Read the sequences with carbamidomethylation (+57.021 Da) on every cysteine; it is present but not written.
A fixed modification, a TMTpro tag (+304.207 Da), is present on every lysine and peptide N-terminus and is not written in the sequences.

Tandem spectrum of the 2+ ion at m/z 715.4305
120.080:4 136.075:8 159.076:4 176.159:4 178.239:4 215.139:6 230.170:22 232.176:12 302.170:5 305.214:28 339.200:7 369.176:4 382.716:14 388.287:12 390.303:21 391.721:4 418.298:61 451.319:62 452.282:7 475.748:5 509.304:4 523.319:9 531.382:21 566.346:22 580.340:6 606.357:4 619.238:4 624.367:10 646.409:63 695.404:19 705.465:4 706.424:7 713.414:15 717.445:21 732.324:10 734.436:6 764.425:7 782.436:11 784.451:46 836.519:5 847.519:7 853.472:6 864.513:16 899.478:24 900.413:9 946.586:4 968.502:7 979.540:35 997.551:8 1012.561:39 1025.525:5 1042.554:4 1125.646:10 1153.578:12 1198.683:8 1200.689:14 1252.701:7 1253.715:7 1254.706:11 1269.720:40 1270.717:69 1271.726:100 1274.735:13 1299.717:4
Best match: ILDAFDK
Conf.: almost certain, 99%
Modified residues: only the fixed ones; Formula: C54[13C]14H110N10[15N]4O18; Calculated mass: 1428.8474 Da; Precursor error: -0.6 ppm; Protein match: Prosaposin (PSAP, P07602); Taxon: Homo sapiens
Matched peaks:
451.319	y1
566.346	y2
713.414	y3
784.451	y4
899.478	y5
1012.561	y6
418.298	b1
531.382	b2
646.409	b3
717.445	b4
864.513	b5
979.540	b6
695.404	y3-H2O
390.303	a1
836.519	a5
706.424	parent-H2O(2+)
120.080	imm F
305.214	cleaved tag

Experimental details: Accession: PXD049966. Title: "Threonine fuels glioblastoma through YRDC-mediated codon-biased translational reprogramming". The analysed material came from Homo sapiens. Recorded for this sample: strain: GSC456; material: glioblastoma stem cells; health: glioblastoma; fraction: 04. The digestion used trypsin. Mass spectrometer: Orbitrap Fusion Lumos. Fragmentation method: HCD.